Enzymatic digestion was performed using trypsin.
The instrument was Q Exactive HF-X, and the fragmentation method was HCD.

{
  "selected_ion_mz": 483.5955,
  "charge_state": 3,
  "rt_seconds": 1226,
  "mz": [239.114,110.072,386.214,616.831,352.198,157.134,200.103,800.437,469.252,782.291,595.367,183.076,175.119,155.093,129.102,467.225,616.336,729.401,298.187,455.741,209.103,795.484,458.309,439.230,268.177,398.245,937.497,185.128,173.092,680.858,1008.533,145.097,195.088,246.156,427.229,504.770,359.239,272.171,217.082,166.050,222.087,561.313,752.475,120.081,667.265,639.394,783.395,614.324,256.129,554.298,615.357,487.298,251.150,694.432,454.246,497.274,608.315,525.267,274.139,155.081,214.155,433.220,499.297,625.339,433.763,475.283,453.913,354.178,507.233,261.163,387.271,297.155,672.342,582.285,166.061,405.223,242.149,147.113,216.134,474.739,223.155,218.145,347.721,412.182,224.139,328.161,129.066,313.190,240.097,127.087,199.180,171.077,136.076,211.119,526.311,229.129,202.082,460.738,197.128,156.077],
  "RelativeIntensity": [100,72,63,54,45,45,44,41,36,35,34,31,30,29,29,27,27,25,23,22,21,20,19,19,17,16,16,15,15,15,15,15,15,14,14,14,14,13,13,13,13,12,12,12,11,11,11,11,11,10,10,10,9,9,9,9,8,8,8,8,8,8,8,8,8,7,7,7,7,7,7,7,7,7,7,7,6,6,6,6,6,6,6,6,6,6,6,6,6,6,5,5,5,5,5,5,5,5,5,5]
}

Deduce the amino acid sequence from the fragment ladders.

The precursor ion at m/z 483.5955 carries charge 3+, so its neutral mass is 1447.765 Da.

From the C-terminus, the y series, with water plus one proton (19.018) as its origin:
y1 175.119: +156.101 = R
y2 246.156: +71.037 = A
y3 359.239: +113.083 = L/I
y4 487.298: +128.059 = Q
y5 615.357: +128.059 = Q
y6 729.401: +114.044 = N
y7 800.437: +71.036 = A
y8 937.497: +137.060 = H
y9 1008.533: +71.036 = A
The last y ion falls 440.24 short of MH+, which corresponds to an unread stretch

Beginning at a proton (1.007), read the b ions from the N-terminus:
b2 200.103: +199.096 = maybe A + Q; order not shown
b3 328.161: +128.058 = Q

Between the cleavages of b 328.161 and y 1008.533, by the precursor mass: 113.09 = L/I

What the steps support is (199.096 Da)QLAHANQQLAR; they leave the rest open. Any L could be I.

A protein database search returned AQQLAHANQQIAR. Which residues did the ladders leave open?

- AQ: calculated 199.096, observed 199.096
Peptide mass: 1447.764 Da (calculated).

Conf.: confident
Identified fragments:
ion	m/z
imm. H	110.072
y1	175.119
b2-17	183.076
b2	200.103
y2-17	229.129
y2	246.156
b3	328.161
y3	359.239
y8-17^2+	460.738
y8^2+	469.252
y4	487.298
y9^2+	504.770
y10^2+	561.313
y5	615.357
y11-17^2+	616.831
y11^2+	625.339
y12-17^2+	680.858
y6	729.401
y7	800.437
y8	937.497
y9	1008.533
Probable second peptide in the scan: TATVHAVIR, charge 2, m/z 484.29; its peaks: b2 173.092, b3 274.139, y3 387.271, y4 458.309, y5 595.367, y6 694.432, y7 795.484